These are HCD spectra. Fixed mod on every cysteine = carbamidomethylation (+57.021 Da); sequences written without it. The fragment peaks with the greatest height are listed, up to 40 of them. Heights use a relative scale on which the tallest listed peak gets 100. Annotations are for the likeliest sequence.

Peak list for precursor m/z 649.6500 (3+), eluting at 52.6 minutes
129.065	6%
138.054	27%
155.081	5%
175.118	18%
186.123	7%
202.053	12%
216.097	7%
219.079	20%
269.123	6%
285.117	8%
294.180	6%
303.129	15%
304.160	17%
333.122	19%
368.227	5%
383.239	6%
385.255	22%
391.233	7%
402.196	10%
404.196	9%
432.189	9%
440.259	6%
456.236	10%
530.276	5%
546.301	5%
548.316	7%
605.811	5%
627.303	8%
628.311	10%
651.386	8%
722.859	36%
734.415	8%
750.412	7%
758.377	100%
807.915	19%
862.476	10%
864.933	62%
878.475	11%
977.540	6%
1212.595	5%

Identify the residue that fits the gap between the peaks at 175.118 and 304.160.
The observed gap, 129.042, agrees with the residue mass of glutamate (E), 129.043.

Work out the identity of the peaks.
129.065  int. GA
155.081  b2-64
175.118  y1
219.079  b2
269.123  b3-64
304.160  y2
333.122  b3
404.196  a4
432.189  b4
456.236  y8^2
605.811  y11^2
627.303  y5
628.311  precursor-64^3
722.859  y13^2
758.377  y14^2
807.915  y15^2
864.933  y16^2

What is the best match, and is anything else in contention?
AM[+15.9949]NVAFSVAEGARPPEER
How sure: 99%

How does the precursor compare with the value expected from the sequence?
From the calculated m/z, 649.6511, an error of -1.8 ppm follows.

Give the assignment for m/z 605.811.
You are looking at y11^2 at m/z 605.811, which corresponds to the last 11 residues (VAEGARPPEER), charge 2+.

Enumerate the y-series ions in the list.
y1, y2, y5, y8, y11, y13, y14, y15 and y16.

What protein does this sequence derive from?
Matrilin-4 (MATN4, O95460), residues 120 to 137.